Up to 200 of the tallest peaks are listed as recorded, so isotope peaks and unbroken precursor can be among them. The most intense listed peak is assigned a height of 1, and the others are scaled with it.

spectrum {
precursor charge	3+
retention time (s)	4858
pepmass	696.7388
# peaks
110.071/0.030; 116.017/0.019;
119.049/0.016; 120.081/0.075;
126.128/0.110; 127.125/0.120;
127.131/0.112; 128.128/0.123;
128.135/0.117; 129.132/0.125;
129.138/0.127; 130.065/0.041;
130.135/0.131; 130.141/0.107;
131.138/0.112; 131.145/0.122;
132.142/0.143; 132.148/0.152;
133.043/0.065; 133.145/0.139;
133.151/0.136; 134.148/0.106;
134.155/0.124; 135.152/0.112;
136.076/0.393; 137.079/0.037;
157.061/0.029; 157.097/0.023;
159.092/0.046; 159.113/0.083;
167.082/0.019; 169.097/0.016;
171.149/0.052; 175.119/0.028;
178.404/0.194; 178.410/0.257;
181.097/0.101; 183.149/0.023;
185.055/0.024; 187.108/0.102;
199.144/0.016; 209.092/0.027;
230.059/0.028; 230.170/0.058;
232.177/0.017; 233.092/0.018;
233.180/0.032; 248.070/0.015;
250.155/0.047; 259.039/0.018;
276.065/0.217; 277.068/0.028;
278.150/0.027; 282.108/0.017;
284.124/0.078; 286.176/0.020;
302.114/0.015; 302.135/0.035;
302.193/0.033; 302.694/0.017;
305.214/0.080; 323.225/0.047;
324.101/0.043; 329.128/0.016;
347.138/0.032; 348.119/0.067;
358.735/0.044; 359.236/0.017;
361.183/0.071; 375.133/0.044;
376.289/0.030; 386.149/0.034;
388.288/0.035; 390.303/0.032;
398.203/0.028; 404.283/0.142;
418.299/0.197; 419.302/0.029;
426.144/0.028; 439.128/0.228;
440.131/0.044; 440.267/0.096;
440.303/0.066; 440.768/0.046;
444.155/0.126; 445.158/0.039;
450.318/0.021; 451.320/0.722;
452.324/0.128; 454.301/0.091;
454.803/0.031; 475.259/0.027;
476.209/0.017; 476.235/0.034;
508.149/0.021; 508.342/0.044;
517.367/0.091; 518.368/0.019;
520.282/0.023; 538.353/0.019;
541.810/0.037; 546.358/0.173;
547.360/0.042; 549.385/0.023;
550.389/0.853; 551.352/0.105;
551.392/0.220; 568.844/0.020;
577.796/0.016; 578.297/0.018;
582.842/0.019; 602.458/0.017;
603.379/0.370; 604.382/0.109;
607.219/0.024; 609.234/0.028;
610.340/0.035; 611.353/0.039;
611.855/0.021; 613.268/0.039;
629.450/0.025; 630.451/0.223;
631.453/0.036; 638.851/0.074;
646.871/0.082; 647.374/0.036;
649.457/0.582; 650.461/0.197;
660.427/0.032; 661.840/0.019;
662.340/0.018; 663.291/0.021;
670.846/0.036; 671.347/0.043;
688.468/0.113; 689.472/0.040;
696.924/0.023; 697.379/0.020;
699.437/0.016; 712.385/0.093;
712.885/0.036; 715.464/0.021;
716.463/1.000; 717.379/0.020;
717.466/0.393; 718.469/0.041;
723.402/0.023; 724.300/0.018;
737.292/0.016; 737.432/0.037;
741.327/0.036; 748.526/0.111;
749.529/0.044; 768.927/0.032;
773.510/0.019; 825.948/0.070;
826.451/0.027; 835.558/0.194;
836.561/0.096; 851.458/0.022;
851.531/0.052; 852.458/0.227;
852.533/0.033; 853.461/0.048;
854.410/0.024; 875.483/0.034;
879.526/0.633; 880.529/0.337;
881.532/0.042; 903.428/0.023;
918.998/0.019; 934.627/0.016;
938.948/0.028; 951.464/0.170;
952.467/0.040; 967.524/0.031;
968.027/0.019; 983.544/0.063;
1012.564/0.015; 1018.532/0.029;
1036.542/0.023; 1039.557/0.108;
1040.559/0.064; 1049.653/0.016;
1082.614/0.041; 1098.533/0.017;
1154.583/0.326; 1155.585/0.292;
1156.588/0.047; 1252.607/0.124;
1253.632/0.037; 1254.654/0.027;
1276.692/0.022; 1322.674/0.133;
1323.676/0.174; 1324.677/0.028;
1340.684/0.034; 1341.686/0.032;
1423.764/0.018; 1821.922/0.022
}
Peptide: [TMTpro]-LQGLYC[Carbamidomethyl]DVSVVVK[TMTpro]
Certainty: 99%
Modified residues: a TMTpro tag on the N-terminus, carbamidomethylation on C6 and a TMTpro tag on K13; Elemental formula: C82[13C]14H160N18[15N]4O26S; Error: -0.0 ppm; Bonds covered: 12 of 12; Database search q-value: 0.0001; From protein: Nucleus accumbens-associated protein 1 (NACC1, Q96RE7); Residues: 25-37; Species: Homo sapiens; Neutral mass: 2087.195 Da; Stretches of unproven order: none
Explained peaks: 451.32 y1, 550.39 y2, 649.46 y3, 748.53 y4, 835.56 y5, 934.63 y6, 1049.65 y7, 418.30 b1, 546.36 b2, 603.38 b3, 716.46 b4, 879.53 b5, 1039.56 b6, 1154.58 b7, 1340.68 b9, 699.44 b4-NH3, 1322.67 b9-H2O, 390.30 a1, 688.47 a4, 851.53 a5, 159.11 internal-VS-CO, 169.10 internal-VS-H2O, 171.15 internal-VV-CO, 187.11 internal-VS, 199.14 internal-VV, 248.07 internal-C[Carbamidomethyl]D-CO, 276.07 internal-C[Carbamidomethyl]D, 284.12 internal-DVS-H2O, 286.18 internal-VSV, 302.14 internal-DVS, 324.10 internal-YC[Carbamidomethyl], 375.13 internal-C[Carbamidomethyl]DV, 439.13 internal-YC[Carbamidomethyl]D, 133.04 imm(C(cam)), 136.08 imm(Y), 305.21 intact tag, 126.13 tag reporter, 127.13 tag reporter, 127.13 tag reporter, 128.13 tag reporter, 128.14 tag reporter, 129.13 tag reporter, 129.14 tag reporter, 130.14 tag reporter, 130.14 tag reporter, 131.14 tag reporter, 131.15 tag reporter, 132.14 tag reporter, 132.15 tag reporter, 133.15 tag reporter, 133.15 tag reporter, 134.15 tag reporter, 134.16 tag reporter, 135.15 tag reporter, 137.08 imm(Y) M+1, 277.07 internal-C[Carbamidomethyl]D M+1, 419.30 b1 M+1, 440.13 internal-YC[Carbamidomethyl]D M+1, 452.32 y1 M+1, 547.36 b2 M+1, 551.39 y2 M+1, 604.38 b3 M+1, 650.46 y3 M+1, 689.47 a4 M+1, 717.47 b4 M+1, 718.47 b4 M+2, 749.53 y4 M+1, 836.56 y5 M+1, 852.53 a5 M+1, 880.53 b5 M+1, 881.53 b5 M+2, 1040.56 b6 M+1, 1155.59 b7 M+1, 1156.59 b7 M+2, 1323.68 b9-H2O M+1, 1324.68 b9-H2O M+2, 1341.69 b9 M+1

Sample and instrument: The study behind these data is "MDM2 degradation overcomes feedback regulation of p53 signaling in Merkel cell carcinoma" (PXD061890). The sample was taken from Homo sapiens. enzyme=trypsin. MS/MS on Orbitrap Fusion Lumos, fragmentation by HCD.